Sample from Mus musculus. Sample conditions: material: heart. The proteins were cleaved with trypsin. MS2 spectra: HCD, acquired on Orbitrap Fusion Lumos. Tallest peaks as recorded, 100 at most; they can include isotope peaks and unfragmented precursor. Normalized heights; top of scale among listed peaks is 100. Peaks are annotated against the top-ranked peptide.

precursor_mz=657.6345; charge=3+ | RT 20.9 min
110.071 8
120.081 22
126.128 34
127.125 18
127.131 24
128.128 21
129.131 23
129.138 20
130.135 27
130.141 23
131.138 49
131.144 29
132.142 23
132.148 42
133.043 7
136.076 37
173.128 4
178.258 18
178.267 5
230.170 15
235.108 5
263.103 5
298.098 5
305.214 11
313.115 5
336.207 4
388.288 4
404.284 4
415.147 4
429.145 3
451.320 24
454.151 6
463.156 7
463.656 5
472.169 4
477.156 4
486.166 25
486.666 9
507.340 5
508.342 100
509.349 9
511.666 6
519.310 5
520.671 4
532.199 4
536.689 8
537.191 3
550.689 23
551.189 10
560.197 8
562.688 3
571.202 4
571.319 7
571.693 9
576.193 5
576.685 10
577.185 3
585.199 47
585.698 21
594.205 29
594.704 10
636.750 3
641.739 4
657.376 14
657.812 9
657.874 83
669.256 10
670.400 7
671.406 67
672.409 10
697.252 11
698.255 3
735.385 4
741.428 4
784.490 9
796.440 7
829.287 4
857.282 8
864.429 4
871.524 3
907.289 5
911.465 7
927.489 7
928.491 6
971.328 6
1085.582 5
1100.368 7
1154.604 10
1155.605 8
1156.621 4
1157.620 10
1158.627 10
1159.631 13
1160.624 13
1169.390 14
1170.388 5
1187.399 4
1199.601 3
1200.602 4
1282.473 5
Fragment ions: 451.320 (y1) | 508.342 (y2) | 671.406 (y3) | 336.207 (y3 2+) | 784.490 (y4) | 871.524 (y5) | 263.103 (b2) | 560.197 (b4) | 697.252 (b5) | 857.282 (b6) | 429.145 (b6 2+) | 971.328 (b7) | 486.166 (b7 2+) | 1100.368 (b8) | 550.689 (b8 2+) | 1187.399 (b9) | 594.205 (b9 2+) | 1169.390 (b9-H2O) | 585.199 (b9-H2O 2+) | 1282.473 (b10-H2O) | 641.739 (b10-H2O 2+) | 235.108 (a2) | 532.199 (a4) | 669.256 (a5) | 829.287 (a6) | 298.098 (int. C[+57.0215]H) | 110.071 (imm. H) | 120.081 (imm. F) | 133.043 (imm. C(cam)) | 136.076 (imm. Y) | 305.214 (intact tag) | 126.128 (tag reporter) | 127.125 (tag reporter) | 127.131 (tag reporter) | 128.128 (tag reporter) | 129.131 (tag reporter) | 129.138 (tag reporter) | 130.135 (tag reporter) | 130.141 (tag reporter) | 131.138 (tag reporter) | 131.144 (tag reporter) | 132.142 (tag reporter) | 132.148 (tag reporter) | 486.666 (b7 2+ isotope) | 509.349 (y2 isotope) | 551.189 (b8 2+ isotope) | 585.698 (b9-H2O 2+ isotope) | 594.704 (b9 2+ isotope) | 672.409 (y3 isotope) | 698.255 (b5 isotope) | 1170.388 (b9-H2O isotope)
Peptide: FDC[+57.0215]HHC[+57.0215]NESLYGK[+304.2071]
Conf.: firm
Modifications: carbamidomethylation on C3, carbamidomethylation on C6 and a TMTpro tag on K13
Molecular formula: C78[13C]7H124N22[15N]2O26S2
Precursor error: +4.1 ppm
Explained intensity: 70%
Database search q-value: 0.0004
Order taken from the database: F1-D2, C3-H4